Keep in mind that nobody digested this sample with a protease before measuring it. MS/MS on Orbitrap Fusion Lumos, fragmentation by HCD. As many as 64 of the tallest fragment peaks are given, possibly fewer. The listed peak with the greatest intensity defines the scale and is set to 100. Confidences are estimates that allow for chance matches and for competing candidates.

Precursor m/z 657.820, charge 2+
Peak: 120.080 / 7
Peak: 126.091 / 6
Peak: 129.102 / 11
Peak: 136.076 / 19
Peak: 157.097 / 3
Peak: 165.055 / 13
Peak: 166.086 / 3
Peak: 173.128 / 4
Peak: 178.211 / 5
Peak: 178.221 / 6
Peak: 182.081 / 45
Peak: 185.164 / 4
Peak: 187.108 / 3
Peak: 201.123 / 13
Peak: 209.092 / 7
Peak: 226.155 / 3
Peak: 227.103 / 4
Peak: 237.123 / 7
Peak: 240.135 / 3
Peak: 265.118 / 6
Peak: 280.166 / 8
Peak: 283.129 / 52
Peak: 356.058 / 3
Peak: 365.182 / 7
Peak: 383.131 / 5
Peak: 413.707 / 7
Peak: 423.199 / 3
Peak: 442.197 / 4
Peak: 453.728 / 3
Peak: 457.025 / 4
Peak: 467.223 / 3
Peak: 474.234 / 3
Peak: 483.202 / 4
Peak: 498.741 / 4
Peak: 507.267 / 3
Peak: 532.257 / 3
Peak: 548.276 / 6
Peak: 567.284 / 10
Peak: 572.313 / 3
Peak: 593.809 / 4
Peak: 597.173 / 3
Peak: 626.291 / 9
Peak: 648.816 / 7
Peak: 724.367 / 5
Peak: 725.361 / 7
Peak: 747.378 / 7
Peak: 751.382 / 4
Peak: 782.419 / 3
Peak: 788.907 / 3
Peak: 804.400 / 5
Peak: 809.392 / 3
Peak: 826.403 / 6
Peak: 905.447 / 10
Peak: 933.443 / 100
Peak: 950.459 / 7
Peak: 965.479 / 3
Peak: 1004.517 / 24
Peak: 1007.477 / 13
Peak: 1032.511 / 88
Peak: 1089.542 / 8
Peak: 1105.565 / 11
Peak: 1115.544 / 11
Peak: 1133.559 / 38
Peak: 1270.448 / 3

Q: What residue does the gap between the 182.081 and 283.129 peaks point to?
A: Spacing 101.048 -> threonine (T), residue mass 101.048.

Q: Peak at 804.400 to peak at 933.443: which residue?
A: The match is glutamate (E): gap 129.043, residue mass 129.043.

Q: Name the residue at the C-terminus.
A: Tyrosine, Y.

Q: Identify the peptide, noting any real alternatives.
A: (-17.03)-QPVGPERGEVTY, 0.99

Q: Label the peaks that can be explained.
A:
m/z 933.443: b(9)
m/z 1032.511: b(10)
m/z 283.129: y(2)
m/z 182.081: y(1)
m/z 1133.559: b(11)
m/z 1004.517: a(10)
m/z 136.076: Imm-Y
m/z 1007.477: y(9)
m/z 201.123: internal VT
m/z 129.102: internal VG-28
m/z 1105.565: a(11)
m/z 1115.544: b(11)-18
m/z 905.447: a(9)
m/z 567.284: b(11)^2+
m/z 280.166: a(3)
m/z 747.378: b(7)
m/z 365.182: b(4)
m/z 209.092: b(2)
m/z 950.459: y(8)
m/z 648.816: parent-18^2+
m/z 265.118: y(2)-18
m/z 724.367: y(6)
m/z 804.400: b(8)
m/z 173.128: internal VT-28
m/z 227.103: internal PE
m/z 157.097: internal VG
m/z 467.223: b(9)^2+

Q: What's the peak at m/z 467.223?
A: You are looking at b(9)^2+ at m/z 467.223, which corresponds to the first 9 residues (QPVGPERGE), charge 2+.